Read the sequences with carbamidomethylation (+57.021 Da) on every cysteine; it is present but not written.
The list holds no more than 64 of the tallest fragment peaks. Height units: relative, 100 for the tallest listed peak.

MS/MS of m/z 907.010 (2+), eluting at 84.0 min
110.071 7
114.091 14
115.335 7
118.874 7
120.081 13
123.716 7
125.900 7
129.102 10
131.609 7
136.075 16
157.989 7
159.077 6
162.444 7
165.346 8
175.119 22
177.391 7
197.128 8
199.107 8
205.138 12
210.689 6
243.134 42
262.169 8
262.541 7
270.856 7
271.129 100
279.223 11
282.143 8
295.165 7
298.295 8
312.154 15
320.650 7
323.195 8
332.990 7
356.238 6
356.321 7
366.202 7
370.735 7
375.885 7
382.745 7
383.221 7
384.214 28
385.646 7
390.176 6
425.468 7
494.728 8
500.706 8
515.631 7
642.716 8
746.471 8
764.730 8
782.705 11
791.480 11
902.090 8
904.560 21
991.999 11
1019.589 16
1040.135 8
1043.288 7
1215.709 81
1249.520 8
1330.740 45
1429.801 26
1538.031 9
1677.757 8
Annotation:
  175.119 y1
  791.480 y6
  904.560 y7
  1019.589 y8
  1215.709 y10
  1330.740 y11
  1429.801 y12
  271.129 b2
  384.214 b3
  366.202 b3-H2O
  114.091 a1
  243.134 a2
  197.128 internal-PV
  312.154 internal-VDP
  136.075 Imm-Y
Suggested sequence: (+42.01)-VEIVDPVDIYLNLLR
Match confidence: 99%
Mods: acetylation on the N-terminus
Theoretical neutral mass: 1812.0033 Da
Matched intensity: 54%
Measured neutral mass: 1812.005 Da
Residues the ladder does not order: V1-E2, P6-V7, Y10-L14

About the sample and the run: Taxonomy: Homo sapiens. The peptides come from proteins digested with trypsin. Peptide fragmentation: HCD.